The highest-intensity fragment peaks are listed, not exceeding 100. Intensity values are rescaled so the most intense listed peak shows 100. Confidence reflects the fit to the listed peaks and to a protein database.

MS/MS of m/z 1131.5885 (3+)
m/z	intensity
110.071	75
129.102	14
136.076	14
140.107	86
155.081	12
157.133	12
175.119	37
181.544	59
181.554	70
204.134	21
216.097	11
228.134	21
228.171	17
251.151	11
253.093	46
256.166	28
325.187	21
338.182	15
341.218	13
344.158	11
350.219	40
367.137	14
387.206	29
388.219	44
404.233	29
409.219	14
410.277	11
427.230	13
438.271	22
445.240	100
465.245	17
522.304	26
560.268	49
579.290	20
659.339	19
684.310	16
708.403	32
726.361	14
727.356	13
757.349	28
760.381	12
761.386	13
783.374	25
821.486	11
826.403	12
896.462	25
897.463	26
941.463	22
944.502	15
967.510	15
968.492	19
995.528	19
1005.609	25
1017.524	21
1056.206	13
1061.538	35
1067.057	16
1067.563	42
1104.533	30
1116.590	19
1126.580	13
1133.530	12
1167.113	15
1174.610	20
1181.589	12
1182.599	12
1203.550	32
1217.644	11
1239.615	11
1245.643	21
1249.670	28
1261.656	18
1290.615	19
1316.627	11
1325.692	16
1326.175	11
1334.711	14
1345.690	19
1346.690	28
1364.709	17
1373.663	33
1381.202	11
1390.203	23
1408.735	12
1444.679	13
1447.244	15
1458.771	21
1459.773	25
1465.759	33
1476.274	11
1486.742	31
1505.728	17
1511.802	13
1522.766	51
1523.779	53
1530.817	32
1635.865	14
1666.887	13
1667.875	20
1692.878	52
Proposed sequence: VIHDNFGIVEGLMTTVHAITATQK[Propionyl]TVDGPSGK, probability 0.75
Fragment ions:
110.07 H immonium
129.10 y1-H2O
204.13 y2
338.18 int. TVH
350.22 b3
367.14 int. HDN
388.22 y4
409.22 int. TVHA
427.23 y5-H2O
445.24 y5
465.25 b4
560.27 y6
579.29 b5
659.34 y7
726.36 b6
760.38 y8
783.37 b7
896.46 b8
897.46 b8 isotope
944.50 y9
995.53 b9
1126.58 y22-NH3++
1181.59 b11
1182.60 b11 isotope
1325.69 y26-NH3++
1345.69 y13
1346.69 y13 isotope
1408.74 b26-NH3++
1458.77 y14
1459.77 y14 isotope
1465.76 b27-H2O++
1511.80 y15-H2O
1666.89 y16

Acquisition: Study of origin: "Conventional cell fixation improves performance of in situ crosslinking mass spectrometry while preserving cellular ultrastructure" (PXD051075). Organisms in this study: Escherichia coli and Homo sapiens. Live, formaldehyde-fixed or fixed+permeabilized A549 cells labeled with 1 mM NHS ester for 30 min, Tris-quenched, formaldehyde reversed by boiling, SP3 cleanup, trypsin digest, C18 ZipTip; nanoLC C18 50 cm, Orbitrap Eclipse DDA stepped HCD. Conditions of this sample: strain: A549; material: cells; treatment: 4% formaldehyde fixation; dose: 1 mM labeling reagent; time: 30 min labeling; medium: Ham's F-12K with 10% FBS. The enzyme used for digestion was trypsin. MS instrument: Orbitrap Eclipse | fragmentation: HCD.